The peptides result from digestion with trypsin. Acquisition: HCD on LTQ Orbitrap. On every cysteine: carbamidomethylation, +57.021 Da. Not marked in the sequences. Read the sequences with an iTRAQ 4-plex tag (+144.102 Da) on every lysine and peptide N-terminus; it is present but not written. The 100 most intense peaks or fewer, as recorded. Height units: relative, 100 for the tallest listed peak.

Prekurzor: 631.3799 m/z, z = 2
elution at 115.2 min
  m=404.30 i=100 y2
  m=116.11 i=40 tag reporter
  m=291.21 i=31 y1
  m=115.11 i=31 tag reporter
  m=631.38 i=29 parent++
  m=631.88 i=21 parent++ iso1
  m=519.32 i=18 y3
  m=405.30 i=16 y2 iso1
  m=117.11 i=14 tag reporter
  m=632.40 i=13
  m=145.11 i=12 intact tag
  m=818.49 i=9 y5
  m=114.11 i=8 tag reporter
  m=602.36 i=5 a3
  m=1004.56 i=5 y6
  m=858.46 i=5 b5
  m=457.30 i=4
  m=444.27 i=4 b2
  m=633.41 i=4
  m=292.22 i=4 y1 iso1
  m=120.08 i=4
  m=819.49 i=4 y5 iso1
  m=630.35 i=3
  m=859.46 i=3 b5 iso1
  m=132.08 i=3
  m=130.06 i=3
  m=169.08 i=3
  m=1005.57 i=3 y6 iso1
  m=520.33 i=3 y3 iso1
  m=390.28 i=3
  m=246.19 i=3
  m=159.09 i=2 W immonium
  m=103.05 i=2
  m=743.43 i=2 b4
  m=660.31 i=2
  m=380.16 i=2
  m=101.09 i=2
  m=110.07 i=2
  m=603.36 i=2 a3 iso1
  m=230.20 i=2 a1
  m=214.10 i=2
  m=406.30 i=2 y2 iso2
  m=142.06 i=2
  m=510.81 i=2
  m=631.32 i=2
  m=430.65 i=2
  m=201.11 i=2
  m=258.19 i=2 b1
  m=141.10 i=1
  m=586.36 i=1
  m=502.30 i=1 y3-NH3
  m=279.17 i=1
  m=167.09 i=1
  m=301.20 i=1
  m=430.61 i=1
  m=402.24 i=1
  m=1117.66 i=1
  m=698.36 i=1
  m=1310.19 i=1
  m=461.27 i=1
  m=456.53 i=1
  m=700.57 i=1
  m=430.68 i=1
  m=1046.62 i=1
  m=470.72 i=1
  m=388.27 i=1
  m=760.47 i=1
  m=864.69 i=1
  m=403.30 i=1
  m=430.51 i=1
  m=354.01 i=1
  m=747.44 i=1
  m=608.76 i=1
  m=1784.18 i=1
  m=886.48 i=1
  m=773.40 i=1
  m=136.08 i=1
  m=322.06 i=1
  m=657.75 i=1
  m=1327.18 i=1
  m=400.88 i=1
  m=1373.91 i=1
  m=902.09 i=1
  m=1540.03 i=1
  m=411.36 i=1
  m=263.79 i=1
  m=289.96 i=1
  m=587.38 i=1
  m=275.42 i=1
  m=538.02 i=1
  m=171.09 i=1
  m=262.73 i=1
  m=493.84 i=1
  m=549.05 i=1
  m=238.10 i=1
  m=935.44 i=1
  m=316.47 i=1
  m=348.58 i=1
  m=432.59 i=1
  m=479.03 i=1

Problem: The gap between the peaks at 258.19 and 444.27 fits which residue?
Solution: That is a gap of 186.08, so it matches tryptophan (W) (residue mass 186.08).

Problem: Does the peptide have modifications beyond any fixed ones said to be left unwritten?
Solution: No, none to report.

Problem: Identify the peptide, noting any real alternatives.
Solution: LWWLDLK
Confidence: 95%